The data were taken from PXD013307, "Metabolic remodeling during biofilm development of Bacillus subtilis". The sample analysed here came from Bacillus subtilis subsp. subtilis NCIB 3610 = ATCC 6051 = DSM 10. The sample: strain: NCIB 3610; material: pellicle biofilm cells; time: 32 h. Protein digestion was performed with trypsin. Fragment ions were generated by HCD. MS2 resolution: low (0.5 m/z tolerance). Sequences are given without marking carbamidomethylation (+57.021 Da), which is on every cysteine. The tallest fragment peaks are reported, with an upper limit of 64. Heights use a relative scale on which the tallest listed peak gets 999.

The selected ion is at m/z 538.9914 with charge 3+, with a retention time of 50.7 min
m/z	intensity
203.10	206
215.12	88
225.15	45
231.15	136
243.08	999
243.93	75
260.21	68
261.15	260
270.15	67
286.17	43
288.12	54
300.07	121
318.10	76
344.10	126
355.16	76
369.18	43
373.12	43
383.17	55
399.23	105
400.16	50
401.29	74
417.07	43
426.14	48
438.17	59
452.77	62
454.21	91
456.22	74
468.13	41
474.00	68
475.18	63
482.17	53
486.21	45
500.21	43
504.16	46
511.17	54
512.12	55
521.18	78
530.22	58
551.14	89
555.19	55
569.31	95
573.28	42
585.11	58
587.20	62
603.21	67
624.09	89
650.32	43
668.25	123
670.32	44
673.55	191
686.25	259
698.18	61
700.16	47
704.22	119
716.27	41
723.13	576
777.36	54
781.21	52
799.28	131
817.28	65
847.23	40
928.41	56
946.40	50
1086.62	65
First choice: AVVVNREDLLFVLK - probable
Modifications: none
Elemental formula: C75H127N19O20
Monoisotopic mass: 1613.9505 Da
Bonds covered: 4 of 13
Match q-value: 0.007
Measured neutral mass: 1613.952 Da
Order taken from the database: A1-V2, N5-V12, L13-K14
Ion assignments:
ion	m/z
y(2)	260.21
y(10)++	624.09
y(11)++	673.55
y(12)++	723.13
b(3)	270.15
b(4)	369.18
y(2)-NH3	243.08